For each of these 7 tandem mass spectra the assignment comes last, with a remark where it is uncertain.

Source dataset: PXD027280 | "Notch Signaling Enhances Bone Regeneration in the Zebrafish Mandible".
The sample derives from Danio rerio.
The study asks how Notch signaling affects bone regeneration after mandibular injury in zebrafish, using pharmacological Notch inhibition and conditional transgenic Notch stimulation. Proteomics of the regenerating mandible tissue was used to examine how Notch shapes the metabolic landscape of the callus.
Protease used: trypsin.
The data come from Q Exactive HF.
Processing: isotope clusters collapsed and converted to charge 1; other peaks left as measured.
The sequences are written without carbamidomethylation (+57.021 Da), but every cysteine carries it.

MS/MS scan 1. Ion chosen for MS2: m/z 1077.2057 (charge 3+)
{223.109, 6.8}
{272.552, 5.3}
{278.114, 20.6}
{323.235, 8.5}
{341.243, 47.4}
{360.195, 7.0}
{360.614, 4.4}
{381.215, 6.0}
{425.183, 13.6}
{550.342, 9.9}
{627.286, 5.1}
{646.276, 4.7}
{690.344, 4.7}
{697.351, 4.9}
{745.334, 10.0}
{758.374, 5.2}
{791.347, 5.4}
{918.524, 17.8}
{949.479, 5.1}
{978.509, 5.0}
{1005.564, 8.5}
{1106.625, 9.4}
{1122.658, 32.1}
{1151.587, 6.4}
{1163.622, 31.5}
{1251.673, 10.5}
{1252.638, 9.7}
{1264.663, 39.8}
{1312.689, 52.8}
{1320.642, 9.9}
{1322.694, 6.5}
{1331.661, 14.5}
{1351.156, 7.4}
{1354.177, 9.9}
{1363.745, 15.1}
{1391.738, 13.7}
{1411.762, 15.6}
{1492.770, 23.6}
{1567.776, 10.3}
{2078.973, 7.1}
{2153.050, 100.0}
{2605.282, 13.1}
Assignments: y3 = 381.22; b8-H2O = 697.35; y8 = 918.52; y9 = 1005.56; y10 = 1106.63; y11 = 1163.62; y12 = 1264.66; y13 = 1363.75; y14 = 1492.77; b26-H2O = 2605.28
Candidate: ASAGSELVDKPTYSAM(+15.99)IEVTGTSPVDLLSFK
Match confidence: fairly confident
Theoretical neutral mass: 3228.6112 Da
Explained intensity: 26%

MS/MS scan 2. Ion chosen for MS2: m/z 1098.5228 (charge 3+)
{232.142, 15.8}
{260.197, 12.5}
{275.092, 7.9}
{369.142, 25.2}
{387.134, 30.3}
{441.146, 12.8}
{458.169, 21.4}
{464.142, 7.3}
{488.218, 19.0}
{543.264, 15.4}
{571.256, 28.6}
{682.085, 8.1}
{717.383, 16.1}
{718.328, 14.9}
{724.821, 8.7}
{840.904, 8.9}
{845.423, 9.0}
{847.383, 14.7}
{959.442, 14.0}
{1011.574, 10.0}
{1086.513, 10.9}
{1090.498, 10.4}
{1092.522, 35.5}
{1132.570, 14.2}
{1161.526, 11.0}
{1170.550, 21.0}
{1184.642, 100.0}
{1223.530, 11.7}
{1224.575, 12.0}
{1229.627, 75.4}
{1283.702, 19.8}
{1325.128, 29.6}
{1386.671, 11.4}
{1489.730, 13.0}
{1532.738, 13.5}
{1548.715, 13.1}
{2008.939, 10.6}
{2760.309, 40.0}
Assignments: y2 = 260.20; b4-NH3 = 369.14; y7 = 717.38; y8 = 845.42; b8 = 847.38; y20-H2O(2+) = 1086.51; prec-H2O(3+) = 1092.52; y11 = 1132.57; y12 = 1229.63; y14 = 1489.73; b14-H2O = 1548.72
Candidate: QAEGFLNSQEYVLSHTEMPSSLQGAEEAIK
Match confidence: tentative

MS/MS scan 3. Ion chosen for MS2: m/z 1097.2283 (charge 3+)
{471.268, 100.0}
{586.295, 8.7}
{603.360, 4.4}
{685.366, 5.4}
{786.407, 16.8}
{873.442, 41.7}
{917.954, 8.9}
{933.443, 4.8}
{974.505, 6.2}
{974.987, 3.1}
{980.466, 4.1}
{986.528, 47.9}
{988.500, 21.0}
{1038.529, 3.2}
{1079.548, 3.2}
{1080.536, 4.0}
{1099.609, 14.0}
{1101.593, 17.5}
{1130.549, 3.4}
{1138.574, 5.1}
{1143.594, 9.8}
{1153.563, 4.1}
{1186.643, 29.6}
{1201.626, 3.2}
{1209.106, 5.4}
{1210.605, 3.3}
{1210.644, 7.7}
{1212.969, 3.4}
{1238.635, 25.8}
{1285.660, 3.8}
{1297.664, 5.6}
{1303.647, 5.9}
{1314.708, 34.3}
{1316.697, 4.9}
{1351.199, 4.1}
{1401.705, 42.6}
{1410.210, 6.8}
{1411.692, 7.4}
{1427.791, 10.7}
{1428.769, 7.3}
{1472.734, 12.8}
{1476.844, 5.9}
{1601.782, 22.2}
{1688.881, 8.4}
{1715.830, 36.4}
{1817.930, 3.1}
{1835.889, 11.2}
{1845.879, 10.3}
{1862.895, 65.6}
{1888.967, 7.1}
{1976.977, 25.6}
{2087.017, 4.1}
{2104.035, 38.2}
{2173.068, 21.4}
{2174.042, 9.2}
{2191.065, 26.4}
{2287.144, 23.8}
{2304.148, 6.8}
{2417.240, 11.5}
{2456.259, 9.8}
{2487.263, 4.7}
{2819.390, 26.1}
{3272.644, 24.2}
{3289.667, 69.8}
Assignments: y4 = 471.27; y5 = 586.30; b5 = 603.36; y6 = 685.37; y7 = 786.41; y8 = 873.44; y9 = 986.53; b16(2+) = 988.50; y10 = 1099.61; b9 = 1101.59; b19-H2O(2+) = 1143.59; y11 = 1186.64; b20(2+) = 1209.11; a10 = 1210.64; b10 = 1238.64; y12-NH3 = 1297.66; y12 = 1314.71; b11 = 1401.71; b24(2+) = 1410.21; y13 = 1427.79; b12 = 1472.73; b13 = 1601.78; y15 = 1688.88; b14 = 1715.83; y16 = 1817.93; b15-NH3 = 1845.88; b15 = 1862.90; y17 = 1888.97; b17-NH3 = 2087.02; b17 = 2104.04; b18-H2O = 2173.07; b18-NH3 = 2174.04; b18 = 2191.07; b19-NH3 = 2287.14; b19 = 2304.15; b20 = 2417.24; b21-NH3 = 2487.26; b24 = 2819.39; prec = 3289.67
Candidate: RVTVFQQNQHYAENFIQSIISTVDPAQR
Match confidence: confident
Theoretical neutral mass: 3288.6640 Da
Explained intensity: 84%

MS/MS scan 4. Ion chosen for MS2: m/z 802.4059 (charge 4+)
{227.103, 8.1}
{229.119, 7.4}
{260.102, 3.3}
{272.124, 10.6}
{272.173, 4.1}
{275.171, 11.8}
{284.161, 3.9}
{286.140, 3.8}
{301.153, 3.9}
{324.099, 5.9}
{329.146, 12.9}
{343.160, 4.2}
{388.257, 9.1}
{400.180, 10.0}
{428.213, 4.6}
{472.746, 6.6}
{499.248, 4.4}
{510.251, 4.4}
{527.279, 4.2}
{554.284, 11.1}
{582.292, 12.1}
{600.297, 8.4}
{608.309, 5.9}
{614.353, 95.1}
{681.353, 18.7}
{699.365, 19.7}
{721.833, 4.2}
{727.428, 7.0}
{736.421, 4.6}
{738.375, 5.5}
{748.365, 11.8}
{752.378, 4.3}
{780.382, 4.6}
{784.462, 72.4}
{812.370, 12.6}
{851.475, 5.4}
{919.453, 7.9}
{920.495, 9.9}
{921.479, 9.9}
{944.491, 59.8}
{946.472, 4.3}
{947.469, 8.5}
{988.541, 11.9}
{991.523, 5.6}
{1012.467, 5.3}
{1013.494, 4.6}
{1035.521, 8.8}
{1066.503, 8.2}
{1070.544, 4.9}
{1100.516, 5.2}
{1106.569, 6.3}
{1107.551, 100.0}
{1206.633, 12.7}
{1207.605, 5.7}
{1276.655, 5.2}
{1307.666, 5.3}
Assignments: internal PE = 227.10; b3 = 272.12; y3 = 275.17; internal LGD = 286.14; a4 = 301.15; internal YC = 324.10; b4 = 329.15; y4 = 388.26; internal AQEA = 400.18; b5 = 428.21; y9(2+) = 472.75; b6 = 499.25; y10(2+) = 554.28; b7-H2O = 582.29; b7 = 600.30; y6 = 614.35; b8-H2O = 681.35; b8 = 699.37; y7 = 727.43; b9-H2O = 738.38; y8 = 784.46; b10-H2O = 851.48; y9 = 944.49; b12 = 1070.54; y10 = 1107.55; y11 = 1206.63
Candidate: VDGGVATVGISNFAQEALGDVVYCGLPEIGAK
Match confidence: fairly confident
Theoretical neutral mass: 3205.5965 Da
Explained intensity: 73%

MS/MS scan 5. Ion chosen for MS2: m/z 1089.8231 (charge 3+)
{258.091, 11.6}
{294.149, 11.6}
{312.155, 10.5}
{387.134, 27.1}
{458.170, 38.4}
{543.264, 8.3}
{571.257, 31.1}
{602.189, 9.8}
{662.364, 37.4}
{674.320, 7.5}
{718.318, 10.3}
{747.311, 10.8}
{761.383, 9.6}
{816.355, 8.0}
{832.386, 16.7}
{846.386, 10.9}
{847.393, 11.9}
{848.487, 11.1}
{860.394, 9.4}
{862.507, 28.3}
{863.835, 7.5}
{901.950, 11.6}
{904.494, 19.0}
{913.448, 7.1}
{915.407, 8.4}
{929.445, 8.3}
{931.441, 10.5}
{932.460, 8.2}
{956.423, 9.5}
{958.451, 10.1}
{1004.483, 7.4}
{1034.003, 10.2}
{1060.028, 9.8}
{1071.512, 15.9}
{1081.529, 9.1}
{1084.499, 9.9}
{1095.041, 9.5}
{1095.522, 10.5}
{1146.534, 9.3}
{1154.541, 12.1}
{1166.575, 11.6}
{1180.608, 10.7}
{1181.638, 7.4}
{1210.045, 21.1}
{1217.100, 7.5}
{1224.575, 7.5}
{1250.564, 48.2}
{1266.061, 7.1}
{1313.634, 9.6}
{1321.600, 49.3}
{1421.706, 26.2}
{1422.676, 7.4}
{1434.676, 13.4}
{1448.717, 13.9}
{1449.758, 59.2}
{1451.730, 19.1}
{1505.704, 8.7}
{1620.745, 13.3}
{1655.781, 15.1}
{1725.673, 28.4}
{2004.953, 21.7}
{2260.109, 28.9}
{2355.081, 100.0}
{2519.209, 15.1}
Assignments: b5-H2O = 602.19; y5 = 662.36; y8 = 904.49; y16(2+) = 929.45; y19(2+) = 1095.04; y17 = 2004.95; y20 = 2260.11; y23 = 2519.21
Candidate: ECSQDESTAAAIFSTQMDDYLGGKPVQYR
Match confidence: fairly confident
Theoretical neutral mass: 3266.4496 Da
Explained intensity: 14%

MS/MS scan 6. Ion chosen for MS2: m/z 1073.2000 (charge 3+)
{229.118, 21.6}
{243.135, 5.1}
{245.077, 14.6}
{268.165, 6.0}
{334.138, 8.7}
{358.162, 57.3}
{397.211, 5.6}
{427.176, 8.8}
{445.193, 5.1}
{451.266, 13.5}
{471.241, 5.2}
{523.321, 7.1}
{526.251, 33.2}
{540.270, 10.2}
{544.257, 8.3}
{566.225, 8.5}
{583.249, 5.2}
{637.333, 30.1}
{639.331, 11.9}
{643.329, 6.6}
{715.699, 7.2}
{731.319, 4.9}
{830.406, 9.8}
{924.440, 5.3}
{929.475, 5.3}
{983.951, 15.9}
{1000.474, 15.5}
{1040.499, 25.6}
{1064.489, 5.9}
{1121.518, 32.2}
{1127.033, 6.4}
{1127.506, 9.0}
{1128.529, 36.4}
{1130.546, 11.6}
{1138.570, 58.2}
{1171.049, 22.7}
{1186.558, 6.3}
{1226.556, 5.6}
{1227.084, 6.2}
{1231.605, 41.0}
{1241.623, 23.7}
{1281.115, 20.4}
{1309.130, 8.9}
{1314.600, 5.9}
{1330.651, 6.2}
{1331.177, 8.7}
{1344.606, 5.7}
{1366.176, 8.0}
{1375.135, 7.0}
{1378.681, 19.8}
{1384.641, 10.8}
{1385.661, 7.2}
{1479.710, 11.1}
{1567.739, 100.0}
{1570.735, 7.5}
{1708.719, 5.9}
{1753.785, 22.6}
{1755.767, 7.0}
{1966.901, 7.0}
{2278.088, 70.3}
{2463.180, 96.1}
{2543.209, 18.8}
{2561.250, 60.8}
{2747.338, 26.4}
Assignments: b2 = 229.12; internal EI = 243.14; internal DE = 245.08; internal FDA = 334.14; b3 = 358.16; internal DEIS = 445.19; y3 = 451.27; b4 = 471.24; internal PVLNV = 523.32; b5-H2O = 540.27; y5 = 637.33; b6-H2O = 639.33; y16(2+) = 983.95; y8 = 1000.47; y17(2+) = 1040.50; y9 = 1128.53; y19(2+) = 1138.57; y21(2+) = 1231.61; y10 = 1241.62; y22(2+) = 1281.12; y23(2+) = 1330.65; b25-H2O(2+) = 1375.14; y11 = 1378.68; y12 = 1479.71; y14 = 1753.79; y16 = 1966.90; y22-H2O = 2543.21; y22 = 2561.25; y24 = 2747.34
Candidate: LDEISVVGEPVLNVNCTHIQTFDADLYR
Match confidence: confident
Theoretical neutral mass: 3216.5761 Da
Explained intensity: 52%

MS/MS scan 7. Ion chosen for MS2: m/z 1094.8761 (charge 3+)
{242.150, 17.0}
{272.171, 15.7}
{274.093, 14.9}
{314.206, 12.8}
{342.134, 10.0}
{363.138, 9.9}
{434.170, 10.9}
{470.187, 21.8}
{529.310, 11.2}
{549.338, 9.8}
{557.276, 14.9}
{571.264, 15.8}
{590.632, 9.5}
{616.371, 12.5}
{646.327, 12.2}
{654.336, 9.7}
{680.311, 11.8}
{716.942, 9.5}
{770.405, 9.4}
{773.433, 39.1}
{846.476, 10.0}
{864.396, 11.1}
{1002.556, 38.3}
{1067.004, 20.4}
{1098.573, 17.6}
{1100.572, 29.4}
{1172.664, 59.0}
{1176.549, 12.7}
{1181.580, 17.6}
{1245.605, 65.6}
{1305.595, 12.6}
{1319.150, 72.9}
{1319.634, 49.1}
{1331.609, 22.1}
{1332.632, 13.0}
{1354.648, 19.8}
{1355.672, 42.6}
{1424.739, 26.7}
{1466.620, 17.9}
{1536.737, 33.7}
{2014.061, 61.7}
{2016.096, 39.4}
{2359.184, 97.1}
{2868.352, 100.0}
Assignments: b3 = 314.21; internal TTCA = 434.17; b5-H2O = 557.28; y5 = 616.37; b6 = 646.33; y7 = 846.48; b15-H2O(2+) = 864.40; y9 = 1002.56; y11 = 1172.66; y22(2+) = 1245.61; y23(2+) = 1319.15; y24(2+) = 1354.65; y13 = 1424.74; y18 = 2014.06; y21 = 2359.18; y25 = 2868.35
Candidate: IVTTCAFMCNAPLHEIHDGIGVMVQEVLK
Match confidence: fairly confident
Theoretical neutral mass: 3281.6069 Da
Explained intensity: 54%